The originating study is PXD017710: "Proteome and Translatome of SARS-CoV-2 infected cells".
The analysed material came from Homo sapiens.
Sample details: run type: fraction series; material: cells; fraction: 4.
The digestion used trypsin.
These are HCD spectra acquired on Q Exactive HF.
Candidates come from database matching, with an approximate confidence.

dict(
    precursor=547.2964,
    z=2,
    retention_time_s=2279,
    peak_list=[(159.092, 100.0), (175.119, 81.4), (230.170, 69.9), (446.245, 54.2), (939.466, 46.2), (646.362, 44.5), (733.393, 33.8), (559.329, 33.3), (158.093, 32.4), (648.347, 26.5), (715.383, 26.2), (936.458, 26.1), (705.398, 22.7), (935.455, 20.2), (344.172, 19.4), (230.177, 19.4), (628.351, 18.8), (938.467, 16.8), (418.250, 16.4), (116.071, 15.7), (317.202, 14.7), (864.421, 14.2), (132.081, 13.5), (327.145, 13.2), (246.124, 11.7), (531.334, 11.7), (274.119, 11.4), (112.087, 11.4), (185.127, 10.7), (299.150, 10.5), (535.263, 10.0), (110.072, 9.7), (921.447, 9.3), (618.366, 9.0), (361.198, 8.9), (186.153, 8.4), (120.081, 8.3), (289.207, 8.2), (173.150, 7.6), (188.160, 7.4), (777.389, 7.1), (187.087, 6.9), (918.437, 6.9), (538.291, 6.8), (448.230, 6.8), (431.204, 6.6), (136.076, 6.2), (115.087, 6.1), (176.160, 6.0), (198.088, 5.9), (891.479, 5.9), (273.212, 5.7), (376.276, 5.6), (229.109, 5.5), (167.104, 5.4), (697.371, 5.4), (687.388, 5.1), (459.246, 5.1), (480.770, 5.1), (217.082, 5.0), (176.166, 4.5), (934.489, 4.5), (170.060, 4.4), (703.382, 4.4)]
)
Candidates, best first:
  [TMT6plex]-SELSSWR: firm
Chemical formula: C45[13C]4H77N12[15N]O15 | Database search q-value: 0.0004 | Source protein: SUN domain-containing protein 1 (SUN1, O94901) | Residues: 487-493 | Species: Homo sapiens | Neutral mass: 1092.578 Da
Peak labels:
mz,ion
175.119,y(1) +R
361.198,y(2) +W
448.230,y(3) +S
535.263,y(4) +S
648.347,y(5) +L
777.389,y(6) +E
317.202,b(1) +[TMT6plex]-S
446.245,b(2) +E
559.329,b(3) +L
646.362,b(4) +S
733.393,b(5) +S
158.093,y(1)-NH3
344.172,y(2)-NH3
431.204,y(3)-NH3
628.351,b(4)-H2O
715.383,b(5)-H2O
289.207,a(1)
418.250,a(2)
531.334,a(3)
618.366,a(4)
705.398,a(5)
538.291,prec-H2O 2+
246.124,int(SW-CO)
274.119,int(SW)
112.087,immonium R-NH3
159.092,immonium W
230.170,tag ion